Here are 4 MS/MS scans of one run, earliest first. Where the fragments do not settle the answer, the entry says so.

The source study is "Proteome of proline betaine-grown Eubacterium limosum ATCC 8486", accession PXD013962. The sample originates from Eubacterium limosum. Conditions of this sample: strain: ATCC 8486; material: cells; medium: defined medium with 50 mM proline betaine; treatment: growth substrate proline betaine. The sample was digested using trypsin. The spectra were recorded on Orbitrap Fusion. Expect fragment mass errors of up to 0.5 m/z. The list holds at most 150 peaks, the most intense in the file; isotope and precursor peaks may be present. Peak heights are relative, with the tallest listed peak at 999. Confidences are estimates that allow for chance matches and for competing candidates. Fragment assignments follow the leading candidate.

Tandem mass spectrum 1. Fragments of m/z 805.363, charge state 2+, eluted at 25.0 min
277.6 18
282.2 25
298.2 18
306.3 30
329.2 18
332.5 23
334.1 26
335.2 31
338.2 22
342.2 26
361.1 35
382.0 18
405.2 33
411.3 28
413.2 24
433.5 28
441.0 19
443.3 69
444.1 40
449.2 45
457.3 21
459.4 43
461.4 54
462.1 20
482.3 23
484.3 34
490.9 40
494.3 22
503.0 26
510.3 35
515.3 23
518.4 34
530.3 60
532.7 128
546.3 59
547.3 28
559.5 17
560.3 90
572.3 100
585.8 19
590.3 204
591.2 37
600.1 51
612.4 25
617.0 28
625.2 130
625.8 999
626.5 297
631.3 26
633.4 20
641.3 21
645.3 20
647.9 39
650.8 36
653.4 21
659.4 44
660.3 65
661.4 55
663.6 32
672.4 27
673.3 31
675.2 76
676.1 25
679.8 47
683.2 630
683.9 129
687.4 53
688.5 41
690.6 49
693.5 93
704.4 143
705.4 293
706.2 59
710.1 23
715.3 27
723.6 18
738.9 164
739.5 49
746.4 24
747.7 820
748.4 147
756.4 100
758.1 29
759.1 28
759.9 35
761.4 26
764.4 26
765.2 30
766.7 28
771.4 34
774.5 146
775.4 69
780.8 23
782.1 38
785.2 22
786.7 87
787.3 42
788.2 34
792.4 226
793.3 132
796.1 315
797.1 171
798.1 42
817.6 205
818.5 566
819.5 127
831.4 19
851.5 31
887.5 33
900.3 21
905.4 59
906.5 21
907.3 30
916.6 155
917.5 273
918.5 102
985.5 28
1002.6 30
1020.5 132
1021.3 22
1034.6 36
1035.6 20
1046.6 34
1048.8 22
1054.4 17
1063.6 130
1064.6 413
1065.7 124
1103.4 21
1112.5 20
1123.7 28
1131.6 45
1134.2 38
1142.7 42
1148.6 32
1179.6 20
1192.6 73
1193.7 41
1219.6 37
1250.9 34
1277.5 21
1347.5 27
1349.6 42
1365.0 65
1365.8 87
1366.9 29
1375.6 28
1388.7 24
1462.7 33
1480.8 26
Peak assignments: 633.4: y5, 704.4: y6 +A, 817.6: y7 +I, 1148.6: y10 +EAM, 683.9: y12++ +SM, 747.7: y13++ +K, 462.1: b4, 1349.6: y12-NH3, 738.9: y13-H2O++, 645.3: b6-NH3, 796.1: precursor-H2O++
Candidate sequences:
1) DKSMEAMIANDQEK [very low]

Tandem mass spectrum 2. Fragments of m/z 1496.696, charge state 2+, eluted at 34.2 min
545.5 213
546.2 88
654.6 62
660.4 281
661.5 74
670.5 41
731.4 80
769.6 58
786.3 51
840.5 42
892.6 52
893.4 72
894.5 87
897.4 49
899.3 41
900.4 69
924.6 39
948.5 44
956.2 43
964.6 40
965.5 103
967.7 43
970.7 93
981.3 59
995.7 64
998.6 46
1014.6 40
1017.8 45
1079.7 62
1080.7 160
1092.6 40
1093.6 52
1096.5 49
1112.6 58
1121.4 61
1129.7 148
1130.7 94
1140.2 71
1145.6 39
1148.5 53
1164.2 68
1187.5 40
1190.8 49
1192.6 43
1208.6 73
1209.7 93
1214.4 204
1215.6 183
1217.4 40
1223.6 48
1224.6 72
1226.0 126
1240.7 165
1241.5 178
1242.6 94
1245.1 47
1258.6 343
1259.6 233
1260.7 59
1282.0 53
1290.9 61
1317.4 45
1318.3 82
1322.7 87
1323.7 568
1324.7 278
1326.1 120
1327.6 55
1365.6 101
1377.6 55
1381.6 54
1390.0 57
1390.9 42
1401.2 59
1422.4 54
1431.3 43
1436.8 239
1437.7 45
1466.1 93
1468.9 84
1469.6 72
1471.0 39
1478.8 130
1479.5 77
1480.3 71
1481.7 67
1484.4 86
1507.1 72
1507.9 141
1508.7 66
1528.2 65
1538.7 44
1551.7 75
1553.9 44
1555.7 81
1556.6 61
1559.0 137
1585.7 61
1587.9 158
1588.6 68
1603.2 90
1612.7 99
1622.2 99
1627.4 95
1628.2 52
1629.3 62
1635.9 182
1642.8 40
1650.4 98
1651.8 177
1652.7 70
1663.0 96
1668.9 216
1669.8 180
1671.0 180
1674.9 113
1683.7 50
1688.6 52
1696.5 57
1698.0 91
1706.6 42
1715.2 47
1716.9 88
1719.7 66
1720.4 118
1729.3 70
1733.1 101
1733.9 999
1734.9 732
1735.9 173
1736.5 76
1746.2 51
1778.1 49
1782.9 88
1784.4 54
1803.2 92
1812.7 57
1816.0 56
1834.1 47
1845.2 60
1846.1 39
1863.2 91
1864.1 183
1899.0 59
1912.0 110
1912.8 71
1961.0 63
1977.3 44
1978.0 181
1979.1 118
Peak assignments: none
Candidate sequences: no peptide assigned

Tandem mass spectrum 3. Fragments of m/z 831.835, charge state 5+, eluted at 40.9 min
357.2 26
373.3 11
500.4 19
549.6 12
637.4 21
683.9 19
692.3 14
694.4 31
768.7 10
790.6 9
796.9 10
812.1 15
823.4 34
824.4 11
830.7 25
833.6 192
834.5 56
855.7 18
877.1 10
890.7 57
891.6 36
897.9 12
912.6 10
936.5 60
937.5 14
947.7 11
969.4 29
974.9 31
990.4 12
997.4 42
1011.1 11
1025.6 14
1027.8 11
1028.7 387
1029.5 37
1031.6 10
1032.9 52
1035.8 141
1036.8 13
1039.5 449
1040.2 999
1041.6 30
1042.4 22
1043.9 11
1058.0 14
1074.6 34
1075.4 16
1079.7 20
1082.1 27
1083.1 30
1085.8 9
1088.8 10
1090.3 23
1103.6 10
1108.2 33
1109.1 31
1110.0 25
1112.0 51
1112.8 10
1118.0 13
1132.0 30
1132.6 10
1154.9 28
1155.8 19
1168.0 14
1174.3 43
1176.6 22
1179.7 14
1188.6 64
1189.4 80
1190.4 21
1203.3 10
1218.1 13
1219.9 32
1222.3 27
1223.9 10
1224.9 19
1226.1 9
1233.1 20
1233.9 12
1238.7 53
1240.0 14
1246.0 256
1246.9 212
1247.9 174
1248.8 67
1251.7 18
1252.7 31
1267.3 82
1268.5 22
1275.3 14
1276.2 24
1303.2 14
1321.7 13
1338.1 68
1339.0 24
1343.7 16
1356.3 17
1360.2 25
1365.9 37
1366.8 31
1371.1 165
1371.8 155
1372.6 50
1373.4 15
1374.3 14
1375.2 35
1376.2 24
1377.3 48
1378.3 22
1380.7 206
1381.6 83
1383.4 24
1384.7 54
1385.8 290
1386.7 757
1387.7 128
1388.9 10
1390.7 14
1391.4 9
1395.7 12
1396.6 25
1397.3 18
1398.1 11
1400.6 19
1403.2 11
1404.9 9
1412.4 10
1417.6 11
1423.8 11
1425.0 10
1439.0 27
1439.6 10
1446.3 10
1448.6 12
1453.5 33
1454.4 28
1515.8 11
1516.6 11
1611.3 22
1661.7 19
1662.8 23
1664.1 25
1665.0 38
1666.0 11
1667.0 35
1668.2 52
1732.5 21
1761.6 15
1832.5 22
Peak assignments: none
Candidate sequences: no peptide assigned

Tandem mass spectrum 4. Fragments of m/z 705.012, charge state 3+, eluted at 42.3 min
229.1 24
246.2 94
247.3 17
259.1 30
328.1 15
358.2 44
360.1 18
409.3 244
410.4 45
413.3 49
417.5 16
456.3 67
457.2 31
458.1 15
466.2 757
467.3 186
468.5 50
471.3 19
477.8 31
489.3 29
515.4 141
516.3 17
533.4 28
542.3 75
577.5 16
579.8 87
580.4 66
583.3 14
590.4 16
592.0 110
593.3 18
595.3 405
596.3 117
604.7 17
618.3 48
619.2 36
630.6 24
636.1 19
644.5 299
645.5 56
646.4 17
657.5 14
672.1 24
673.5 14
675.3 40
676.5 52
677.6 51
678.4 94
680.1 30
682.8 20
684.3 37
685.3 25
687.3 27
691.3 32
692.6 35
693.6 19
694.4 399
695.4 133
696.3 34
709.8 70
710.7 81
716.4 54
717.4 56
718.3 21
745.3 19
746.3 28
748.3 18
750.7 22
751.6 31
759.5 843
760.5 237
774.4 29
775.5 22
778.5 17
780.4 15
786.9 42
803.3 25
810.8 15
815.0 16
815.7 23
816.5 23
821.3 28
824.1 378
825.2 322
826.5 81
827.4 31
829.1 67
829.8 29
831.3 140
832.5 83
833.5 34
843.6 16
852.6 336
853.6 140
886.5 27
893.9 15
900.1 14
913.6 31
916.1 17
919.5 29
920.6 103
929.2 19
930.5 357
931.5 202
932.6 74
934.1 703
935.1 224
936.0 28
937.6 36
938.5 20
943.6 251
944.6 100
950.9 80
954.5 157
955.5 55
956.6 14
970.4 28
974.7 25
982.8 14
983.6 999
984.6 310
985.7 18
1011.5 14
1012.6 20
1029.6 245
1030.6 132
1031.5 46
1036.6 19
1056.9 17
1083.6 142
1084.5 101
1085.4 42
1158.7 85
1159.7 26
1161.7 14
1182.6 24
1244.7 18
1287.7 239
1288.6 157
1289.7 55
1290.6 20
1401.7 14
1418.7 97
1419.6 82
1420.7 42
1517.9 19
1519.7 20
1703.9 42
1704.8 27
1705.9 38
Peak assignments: none
Candidate sequences: no peptide assigned